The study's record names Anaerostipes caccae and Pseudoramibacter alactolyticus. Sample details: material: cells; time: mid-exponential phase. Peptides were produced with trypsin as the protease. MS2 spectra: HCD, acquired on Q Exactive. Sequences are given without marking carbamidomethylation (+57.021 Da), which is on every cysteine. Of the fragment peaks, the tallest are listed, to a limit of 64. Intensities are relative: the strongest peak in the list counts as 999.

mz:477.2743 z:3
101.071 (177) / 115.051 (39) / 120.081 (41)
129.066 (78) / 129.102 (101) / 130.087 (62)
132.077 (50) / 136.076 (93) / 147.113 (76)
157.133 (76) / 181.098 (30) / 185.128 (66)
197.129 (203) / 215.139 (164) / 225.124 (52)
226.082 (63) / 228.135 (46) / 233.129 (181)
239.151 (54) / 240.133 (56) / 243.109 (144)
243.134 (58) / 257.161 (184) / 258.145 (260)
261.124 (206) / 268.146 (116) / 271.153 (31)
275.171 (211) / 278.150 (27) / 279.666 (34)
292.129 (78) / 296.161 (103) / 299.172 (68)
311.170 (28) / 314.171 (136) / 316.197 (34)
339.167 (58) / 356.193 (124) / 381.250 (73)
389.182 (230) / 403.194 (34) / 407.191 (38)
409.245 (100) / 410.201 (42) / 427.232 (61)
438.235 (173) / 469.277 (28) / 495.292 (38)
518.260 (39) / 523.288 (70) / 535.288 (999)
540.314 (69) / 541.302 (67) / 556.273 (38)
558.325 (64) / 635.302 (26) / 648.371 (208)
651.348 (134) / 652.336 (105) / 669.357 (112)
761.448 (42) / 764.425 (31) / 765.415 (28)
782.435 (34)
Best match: EIALNQLIPYQK
Estimated probability: 99%
Not ruled out: none close
Elemental formula: C66H108N16O19; Calculated monoisotopic mass: 1428.7977 Da; Mass error: +2.4 ppm; Share of listed intensity explained: 80%; Bonds covered: 9 of 11; Protein: Pyruvate, phosphate dikinase (ppdK, B0MAG9); Protein's organism: Anaerostipes caccae; Order taken from the database: E1-I2, L4-N5
Peak identities: 101.07 (Q immonium); 129.10 (y1-H2O); 130.09 (y1-NH3); 136.08 (Y immonium); 147.11 (y1); 157.13 (internal IA-CO); 185.13 (internal IA); 215.14 (a2); 225.12 (b2-H2O); 228.14 (internal LN); 233.13 (internal PY-CO); 243.11 (internal NQ); 243.13 (b2); 257.16 (y2-H2O); 258.15 (y2-NH3); 261.12 (internal PY); 268.15 (y4 2+); 275.17 (y2); 292.13 (internal YQ); 296.16 (b3-H2O); 299.17 (internal ALN); 314.17 (b3); 356.19 (internal LNQ); 389.18 (internal PYQ); 409.25 (b4-H2O); 427.23 (internal ALNQ); 438.24 (y3); 469.28 (internal LNQL); 518.26 (y4-NH3); 523.29 (b5-H2O); 535.29 (y4); 541.30 (b5); 648.37 (y5); 651.35 (b6-H2O); 652.34 (b6-NH3); 669.36 (b6); 764.43 (b7-H2O); 765.42 (b7-NH3); 782.44 (b7)